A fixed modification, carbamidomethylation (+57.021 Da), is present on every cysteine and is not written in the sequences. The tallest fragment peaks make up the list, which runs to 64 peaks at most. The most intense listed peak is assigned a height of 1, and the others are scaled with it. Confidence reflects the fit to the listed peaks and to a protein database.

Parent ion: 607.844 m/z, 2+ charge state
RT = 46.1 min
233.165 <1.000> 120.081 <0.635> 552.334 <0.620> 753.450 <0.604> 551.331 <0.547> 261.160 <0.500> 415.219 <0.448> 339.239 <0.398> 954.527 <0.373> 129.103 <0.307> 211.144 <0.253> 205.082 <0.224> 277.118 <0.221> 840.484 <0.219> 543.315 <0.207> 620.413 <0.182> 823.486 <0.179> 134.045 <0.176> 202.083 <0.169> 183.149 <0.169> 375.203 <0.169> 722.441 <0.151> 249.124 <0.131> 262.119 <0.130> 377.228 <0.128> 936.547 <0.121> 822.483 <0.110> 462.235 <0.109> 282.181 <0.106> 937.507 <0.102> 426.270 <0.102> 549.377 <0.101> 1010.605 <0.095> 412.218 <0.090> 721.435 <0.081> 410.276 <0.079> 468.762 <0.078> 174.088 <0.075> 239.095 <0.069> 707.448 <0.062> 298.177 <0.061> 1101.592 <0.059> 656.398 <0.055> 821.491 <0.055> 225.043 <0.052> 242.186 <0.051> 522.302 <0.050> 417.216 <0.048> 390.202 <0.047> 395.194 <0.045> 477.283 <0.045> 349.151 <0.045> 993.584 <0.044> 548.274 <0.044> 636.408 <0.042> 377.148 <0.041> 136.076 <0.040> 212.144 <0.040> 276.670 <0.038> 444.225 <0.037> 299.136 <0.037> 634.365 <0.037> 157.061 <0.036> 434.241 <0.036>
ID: LFNSPLKPLAD (very strong)
Intensity explained: 69%
Residues whose order the peaks leave open: P8-L9
Ions assigned:
Imm-F: 120.081
y1: 134.045
int NS-CO: 174.088
int PL-CO: 183.149
int NS: 202.083
y2: 205.082
int PL: 211.144
a2: 233.165
int LK: 242.186
b2: 261.160
int FN: 262.119
int PLA: 282.181
int SPL: 298.177
int NSP: 299.136
int PLK: 339.239
int FNS: 349.151
b3: 375.203
y7 2+: 377.228
int KPLA: 410.276
int NSPL: 412.218
y4: 415.219
int SPLK: 426.270
a4: 434.241
b4-H2O: 444.225
b4: 462.235
y9-H2O 2+: 468.762
y5: 543.315
int PLKPL: 549.377
int PLKPLA: 620.413
y6: 656.398
y7: 753.450
y8: 840.484
y9-NH3: 937.507
y9: 954.527
b9-NH3: 993.584
b9: 1010.605
y10: 1101.592

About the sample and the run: Organism: Homo sapiens. Fragmented using HCD.